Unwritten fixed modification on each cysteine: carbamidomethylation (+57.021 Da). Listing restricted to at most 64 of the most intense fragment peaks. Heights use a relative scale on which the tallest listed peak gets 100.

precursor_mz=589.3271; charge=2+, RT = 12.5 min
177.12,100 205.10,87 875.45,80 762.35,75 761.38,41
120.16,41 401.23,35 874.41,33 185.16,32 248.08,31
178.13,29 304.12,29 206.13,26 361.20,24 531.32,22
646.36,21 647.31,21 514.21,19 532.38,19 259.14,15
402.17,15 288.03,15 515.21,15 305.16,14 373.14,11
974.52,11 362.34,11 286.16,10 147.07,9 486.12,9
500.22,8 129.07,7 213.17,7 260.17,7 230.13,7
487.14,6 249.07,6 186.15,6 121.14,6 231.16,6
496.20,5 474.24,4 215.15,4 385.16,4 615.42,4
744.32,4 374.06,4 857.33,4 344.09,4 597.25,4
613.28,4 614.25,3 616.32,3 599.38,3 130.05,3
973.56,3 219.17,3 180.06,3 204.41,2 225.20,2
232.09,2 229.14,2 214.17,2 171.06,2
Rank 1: SIYPADGTLLK, 90%
Modified residues: none; Calculated mass: 1176.6390 Da; Precursor mass error: +0.5 ppm; Intensity explained: 12%; Neutral mass: 1176.640 Da; Stretches of unproven order: S1-A5
Fragment assignments:
mz,ion
129.07,y(1)-H2O
147.07,y(1)
260.17,y(2)
373.14,y(3)
374.06,y(3) 13C
474.24,y(4)
514.21,b(5)-H2O
531.32,y(5)
646.36,y(6)
647.31,b(6)

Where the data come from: The digesting enzyme was trypsin. Mass spectrometer used: Orbitrap Fusion Lumos. Fragments were measured at unit resolution, so match them within 0.5 m/z.